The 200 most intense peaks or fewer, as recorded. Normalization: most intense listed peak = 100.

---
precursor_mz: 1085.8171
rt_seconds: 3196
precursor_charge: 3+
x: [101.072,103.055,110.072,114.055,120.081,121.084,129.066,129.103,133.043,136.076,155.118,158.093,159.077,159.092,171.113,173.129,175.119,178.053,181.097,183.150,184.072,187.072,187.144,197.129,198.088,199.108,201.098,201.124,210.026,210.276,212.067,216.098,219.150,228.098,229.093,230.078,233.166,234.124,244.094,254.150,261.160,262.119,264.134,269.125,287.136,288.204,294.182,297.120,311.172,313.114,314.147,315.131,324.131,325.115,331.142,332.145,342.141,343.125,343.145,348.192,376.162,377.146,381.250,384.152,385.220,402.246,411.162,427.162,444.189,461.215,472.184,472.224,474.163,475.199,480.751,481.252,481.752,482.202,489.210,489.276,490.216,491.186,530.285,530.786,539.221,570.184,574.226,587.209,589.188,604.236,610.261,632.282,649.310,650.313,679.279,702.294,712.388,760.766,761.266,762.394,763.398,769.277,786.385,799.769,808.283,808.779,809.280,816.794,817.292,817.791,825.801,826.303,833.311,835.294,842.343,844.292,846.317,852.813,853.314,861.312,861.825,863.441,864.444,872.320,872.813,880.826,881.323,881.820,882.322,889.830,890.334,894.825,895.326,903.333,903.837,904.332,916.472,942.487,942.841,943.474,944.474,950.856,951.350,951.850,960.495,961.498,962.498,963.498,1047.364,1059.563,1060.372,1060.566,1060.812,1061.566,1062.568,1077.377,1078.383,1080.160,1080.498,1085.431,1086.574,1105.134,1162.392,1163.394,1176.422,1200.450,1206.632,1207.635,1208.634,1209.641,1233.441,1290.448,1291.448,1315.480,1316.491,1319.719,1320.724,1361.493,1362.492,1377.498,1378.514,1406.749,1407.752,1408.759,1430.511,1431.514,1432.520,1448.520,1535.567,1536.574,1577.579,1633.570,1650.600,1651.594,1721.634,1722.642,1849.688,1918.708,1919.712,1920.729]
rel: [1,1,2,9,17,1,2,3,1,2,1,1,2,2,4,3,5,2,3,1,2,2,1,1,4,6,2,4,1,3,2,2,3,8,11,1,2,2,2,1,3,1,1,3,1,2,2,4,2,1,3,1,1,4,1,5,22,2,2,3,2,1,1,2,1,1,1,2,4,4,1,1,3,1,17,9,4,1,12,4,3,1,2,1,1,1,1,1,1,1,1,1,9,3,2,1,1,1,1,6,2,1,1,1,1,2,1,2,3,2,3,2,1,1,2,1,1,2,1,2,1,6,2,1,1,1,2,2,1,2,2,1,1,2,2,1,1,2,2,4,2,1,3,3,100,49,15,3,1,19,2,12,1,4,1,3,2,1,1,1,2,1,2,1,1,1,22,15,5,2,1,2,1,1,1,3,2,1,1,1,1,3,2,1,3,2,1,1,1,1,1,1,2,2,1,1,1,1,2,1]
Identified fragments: 175.119 -> y(1) +R, 288.204 -> y(2) +L, 402.246 -> y(3) +N, 489.276 -> y(4) +S, 649.310 -> y(5) +C[Carbamidomethyl], 762.394 -> y(6) +I, 863.441 -> y(7) +T, 960.495 -> y(8) +P, 480.751 -> y(8)^2, 1059.563 -> y(9) +V, 530.285 -> y(9)^2, 1206.632 -> y(10) +F, 1319.719 -> y(11) +L, 1406.749 -> y(12) +S, 114.055 -> b(1) +[Acetyl]-A, 228.098 -> b(2) +N, 342.141 -> b(3) +N, 489.210 -> b(4) +F, 604.236 -> b(5) +D, 1077.377 -> b(9), 1377.498 -> b(11) +YH, 1535.567 -> b(13) +SA, 1650.600 -> b(14) +D, 825.801 -> b(14)^2, 1721.634 -> b(15) +A, 861.312 -> b(15)^2, 889.830 -> b(16)^2 +G, 1849.688 -> b(17) +A, 158.093 -> y(1)-NH3, 385.220 -> y(3)-NH3, 632.282 -> y(5)-NH3, 942.487 -> y(8)-H2O, 943.474 -> y(8)-NH3, 324.131 -> b(3)-H2O, 325.115 -> b(3)-NH3, 472.184 -> b(4)-NH3, 587.209 -> b(5)-NH3, 1633.570 -> b(14)-NH3, 816.794 -> b(14)-H2O^2, 817.292 -> b(14)-NH3^2, 852.813 -> b(15)-NH3^2, 880.826 -> b(16)-H2O^2, 881.323 -> b(16)-NH3^2, 1918.708 -> b(18)-H2O, 314.147 -> a(3), 461.215 -> a(4), 101.072 -> internal AG-CO, 129.066 -> internal AG, 159.077 -> internal SA, 171.113 -> internal PT-CO, 173.129 -> internal SL-CO, 181.097 -> internal PT-H2O, 187.072 -> internal AD, 197.129 -> internal VP, 198.088 -> internal GAS-H2O, 199.108 -> internal PT, 201.098 -> internal NN-CO, 201.124 -> internal SL, 216.098 -> internal GAS, 229.093 -> internal NN, 230.078 -> internal DN, 233.166 -> internal LF-CO, 234.124 -> internal NF-CO, 244.094 -> internal NE, 261.160 -> internal LF, 262.119 -> internal NF, 287.136 -> internal AGAS, 315.131 -> internal ADAG, 348.192 -> internal SLF, 376.162 -> internal NNF, 377.146 -> internal NFD, 411.162 -> internal HSAD, 472.224 -> internal PTIC[Carbamidomethyl], 475.199 -> internal IC[Carbamidomethyl]SN, 491.186 -> internal NNFD, 110.072 -> imm(H), 120.081 -> imm(F), 133.043 -> imm(C(cam)), 136.076 -> imm(Y), 121.084 -> imm(F) 13C, 343.145 -> b(3) 13C, 481.252 -> y(8)^2 13C, 481.752 -> y(8)^2 13C2, 490.216 -> b(4) 13C, 530.786 -> y(9)^2 13C, 650.313 -> y(5) 13C, 763.398 -> y(6) 13C, 817.791 -> b(14)-NH3^2 13C, 826.303 -> b(14)^2 13C, 853.314 -> b(15)-NH3^2 13C, 864.444 -> y(7) 13C, 881.820 -> b(16)-NH3^2 13C, 882.322 -> b(16)-NH3^2 13C2, 890.334 -> b(16)^2 13C, 944.474 -> y(8)-NH3 13C, 961.498 -> y(8) 13C, 962.498 -> y(8) 13C2, 963.498 -> y(8) 13C3, 1060.566 -> y(9) 13C, 1061.566 -> y(9) 13C2, 1062.568 -> y(9) 13C3, 1078.383 -> b(9) 13C, 1207.635 -> y(10) 13C, 1208.634 -> y(10) 13C2, 1209.641 -> y(10) 13C3, 1320.724 -> y(11) 13C, 1378.514 -> b(11) 13C, 1407.752 -> y(12) 13C, 1408.759 -> y(12) 13C2, 1536.574 -> b(13) 13C, 1651.594 -> b(14) 13C, 1722.642 -> b(15) 13C, 1919.712 -> b(18)-H2O 13C, 1920.729 -> b(18)-H2O 13C2
Interpretation: [Acetyl]-ANNFDDDNEYHSADAGASLFVPTIC[Carbamidomethyl]SNLR
Conf.: almost certain
Precursor mass error: +2.6 ppm
Share of listed intensity explained: 81%
Taxon: Macrostomum lignano
Precursor neutral mass: 3254.429 Da
Residues whose order the peaks leave open: D6-E9, Y10-H11, S12-A13

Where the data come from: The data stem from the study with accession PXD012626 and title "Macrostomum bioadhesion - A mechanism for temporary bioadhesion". Origin (species): Macrostomum lignano. Experimental condition: strain: DV1; material: tail tissue; extract: deglycosylated. Proteins were cut into peptides with Lys-N. Instrument: Q Exactive, HCD.